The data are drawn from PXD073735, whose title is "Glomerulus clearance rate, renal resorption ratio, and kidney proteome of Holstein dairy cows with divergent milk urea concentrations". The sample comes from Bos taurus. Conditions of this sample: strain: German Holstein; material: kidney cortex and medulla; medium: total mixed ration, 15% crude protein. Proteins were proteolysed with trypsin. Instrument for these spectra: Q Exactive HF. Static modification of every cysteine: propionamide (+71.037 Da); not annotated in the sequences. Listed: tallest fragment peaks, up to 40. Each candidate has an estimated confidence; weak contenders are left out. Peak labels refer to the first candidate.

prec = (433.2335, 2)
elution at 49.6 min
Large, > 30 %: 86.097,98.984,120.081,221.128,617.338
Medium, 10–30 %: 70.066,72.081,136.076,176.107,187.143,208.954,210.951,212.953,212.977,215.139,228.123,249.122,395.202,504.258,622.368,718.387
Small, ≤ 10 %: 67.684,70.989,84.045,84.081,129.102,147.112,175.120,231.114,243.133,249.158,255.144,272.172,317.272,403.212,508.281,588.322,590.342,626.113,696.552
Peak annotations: 175.12 (y1 +R) | 272.17 (y2 +P) | 403.21 (y3 +M) | 504.26 (y4 +T) | 617.34 (y5 +L) | 718.39 (y6 +T) | 249.12 (b2 +FT) | 255.14 (y2-NH3) | 231.11 (b2-H2O) | 221.13 (a2) | 187.14 (int(TL-CO)) | 215.14 (int(TL)) | 70.07 (Imm-P) | 86.10 (Imm-L/I) | 120.08 (Imm-F)
Leading candidate: FTLTMPR
Confidence in the match: 99%
Elemental formula: C39H64N10O10S
Mass error: -0.4 ppm
Intensity explained: 57%
Cleavages seen: 6 of 6
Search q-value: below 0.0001
Source protein: Receptor-type tyrosine-protein phosphatase F (PTPRF, A7MBJ4)
Location: 1107-1113
Taxon: Bos taurus